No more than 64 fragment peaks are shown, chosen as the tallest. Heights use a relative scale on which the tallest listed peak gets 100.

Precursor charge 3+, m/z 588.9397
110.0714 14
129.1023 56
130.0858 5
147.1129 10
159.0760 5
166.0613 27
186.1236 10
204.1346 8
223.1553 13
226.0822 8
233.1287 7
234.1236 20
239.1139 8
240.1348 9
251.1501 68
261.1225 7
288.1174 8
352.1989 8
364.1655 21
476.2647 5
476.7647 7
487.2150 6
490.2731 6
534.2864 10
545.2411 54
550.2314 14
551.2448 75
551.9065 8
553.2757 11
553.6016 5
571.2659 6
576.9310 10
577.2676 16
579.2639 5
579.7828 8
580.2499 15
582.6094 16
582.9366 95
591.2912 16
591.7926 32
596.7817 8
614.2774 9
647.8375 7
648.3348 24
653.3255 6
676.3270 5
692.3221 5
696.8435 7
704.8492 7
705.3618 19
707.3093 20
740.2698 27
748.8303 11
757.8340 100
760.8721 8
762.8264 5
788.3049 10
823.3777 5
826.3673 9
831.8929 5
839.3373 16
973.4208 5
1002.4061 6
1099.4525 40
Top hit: IHTGEKPYVC[Carbamidomethyl]TDC[Carbamidomethyl]GK 0.99
Modified residues: carbamidomethylation on C10 and carbamidomethylation on C13 | Error: +0.1 ppm
Annotated peaks:
110.0714 14 H immonium
129.1023 56 y1-H2O
130.0858 5 y1-NH3
147.1129 10 y1
159.0760 5 int TG
166.0613 27 ?
186.1236 10 y2-H2O
204.1346 8 y2
223.1553 13 a2
226.0822 8 ?
233.1287 7 int PY-CO
234.1236 20 ?
239.1139 8 int HT
240.1348 9 ?
251.1501 68 b2
261.1225 7 int PY
288.1174 8 int TGE
352.1989 8 b3
364.1655 21 y3
476.2647 5 ?
476.7647 7 ?
487.2150 6 ?
490.2731 6 ?
534.2864 10 ?
545.2411 54 ?
550.2314 14 y9^2
551.2448 75 y14^3
551.9065 8 ?
553.2757 11 ?
553.6016 5 ?
571.2659 6 ?
576.9310 10 ?
577.2676 16 ?
579.2639 5 ?
579.7828 8 ?
580.2499 15 ?
582.6094 16 ?
582.9366 95 prec-H2O^3
591.2912 16 ?
591.7926 32 ?
596.7817 8 ?
614.2774 9 y10^2
647.8375 7 ?
648.3348 24 ?
653.3255 6 ?
676.3270 5 ?
692.3221 5 b12-H2O^2
696.8435 7 ?
704.8492 7 ?
705.3618 19 ?
707.3093 20 y12^2
740.2698 27 y6
748.8303 11 y13-H2O^2
757.8340 100 y13^2
760.8721 8 ?
762.8264 5 ?
788.3049 10 ?
823.3777 5 ?
826.3673 9 y14^2
831.8929 5 ?
839.3373 16 y7
973.4208 5 ?
1002.4061 6 y8
1099.4525 40 y9

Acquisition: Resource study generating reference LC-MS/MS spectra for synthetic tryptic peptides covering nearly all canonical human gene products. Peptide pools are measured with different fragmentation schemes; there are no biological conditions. The sample: run type: standard. Method used for fragmentation: HCD. Sample: chemically synthesised peptides.